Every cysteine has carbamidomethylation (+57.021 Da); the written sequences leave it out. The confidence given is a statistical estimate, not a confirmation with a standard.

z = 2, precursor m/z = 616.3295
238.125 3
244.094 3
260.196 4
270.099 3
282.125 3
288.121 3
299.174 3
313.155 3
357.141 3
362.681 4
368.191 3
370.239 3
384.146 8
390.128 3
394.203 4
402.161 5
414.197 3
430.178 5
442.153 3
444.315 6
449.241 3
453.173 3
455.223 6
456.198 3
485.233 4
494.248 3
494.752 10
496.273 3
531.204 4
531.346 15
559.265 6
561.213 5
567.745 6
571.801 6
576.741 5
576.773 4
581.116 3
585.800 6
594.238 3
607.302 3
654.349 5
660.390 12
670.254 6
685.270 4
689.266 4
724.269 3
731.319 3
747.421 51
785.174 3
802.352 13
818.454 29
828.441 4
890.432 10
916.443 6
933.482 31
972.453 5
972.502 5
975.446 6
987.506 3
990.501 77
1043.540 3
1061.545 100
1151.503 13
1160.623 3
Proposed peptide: AVAGDASESALLK
How sure: almost certain, 99%
Competing matches: none found
Share of listed intensity explained: 62%
Backbone bonds with an ion: 10 of 12
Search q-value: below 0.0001
Source protein: Sodium/potassium-transporting ATPase subunit alpha-1 (ATP1A1, Q08DA1)
Residues: 444-456
Organism: Bos taurus
Neutral mass: 1230.644 Da
Annotation: 260.20 -> y2 | 299.17 -> b4 | 414.20 -> b5 | 444.32 -> y4 | 485.23 -> b6 | 531.35 -> y5 | 571.80 -> y12-H2O^2 | 660.39 -> y6 | 747.42 -> y7 | 818.45 -> y8 | 933.48 -> y9 | 972.45 -> b11 | 972.50 -> y10-H2O | 990.50 -> y10 | 1043.54 -> y11-H2O | 1061.55 -> y11 | 1160.62 -> y12

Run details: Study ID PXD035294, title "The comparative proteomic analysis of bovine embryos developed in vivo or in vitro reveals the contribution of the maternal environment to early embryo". Sampled organism(s): Bos taurus. Digested with trypsin. Spectra from timsTOF.